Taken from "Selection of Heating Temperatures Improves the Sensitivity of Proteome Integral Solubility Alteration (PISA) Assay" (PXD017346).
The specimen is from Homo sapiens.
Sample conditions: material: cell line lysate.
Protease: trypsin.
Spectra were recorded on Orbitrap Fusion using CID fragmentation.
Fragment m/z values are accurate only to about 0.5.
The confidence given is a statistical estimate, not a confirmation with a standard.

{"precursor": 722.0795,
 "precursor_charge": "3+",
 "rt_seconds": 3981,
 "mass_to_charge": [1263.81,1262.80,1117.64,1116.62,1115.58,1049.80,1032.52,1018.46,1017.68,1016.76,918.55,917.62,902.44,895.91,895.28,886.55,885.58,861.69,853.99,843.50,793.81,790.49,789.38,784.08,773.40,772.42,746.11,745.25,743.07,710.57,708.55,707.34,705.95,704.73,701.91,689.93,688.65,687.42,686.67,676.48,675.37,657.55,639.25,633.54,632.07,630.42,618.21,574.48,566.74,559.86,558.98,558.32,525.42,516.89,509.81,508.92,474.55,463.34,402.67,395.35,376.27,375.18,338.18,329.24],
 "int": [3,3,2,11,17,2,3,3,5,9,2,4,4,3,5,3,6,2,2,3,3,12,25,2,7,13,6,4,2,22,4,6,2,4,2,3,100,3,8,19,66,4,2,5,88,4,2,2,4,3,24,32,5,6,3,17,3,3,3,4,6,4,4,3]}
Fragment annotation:
  376.27 y1
  463.34 y2
  675.37 y4
  338.18 y4^2
  789.38 y5
  902.44 y6
  525.42 y7^2
  707.34 b3
  917.62 b5
  508.92 b6^2
  1115.58 b7
  558.32 b7^2
  1262.80 b8
  632.07 b8^2
  688.65 b9^2
  772.42 y5-NH3
  1032.52 y7-NH3
  676.48 y4 13C
  773.40 y5-NH3 13C
  790.49 y5 13C
  918.55 b5 13C
  1116.62 b7 13C
Likeliest peptide: (tmt)-QWYPIVVFLNPDSK(tmt) - 99%
Elemental formula: C99[13C]8H160N20[15N]2O25
Monoisotopic mass: 2163.2134 Da
Explained intensity: 70%
Bonds covered: 9 of 13
Protein: Tight junction protein 1 (TJP1, Q07157)
Species: Homo sapiens
Observed mass: 2163.217 Da
Cleavage: one end was not made by the enzyme
Order taken from the database: Q1-Y3, P4-I5, P11-D12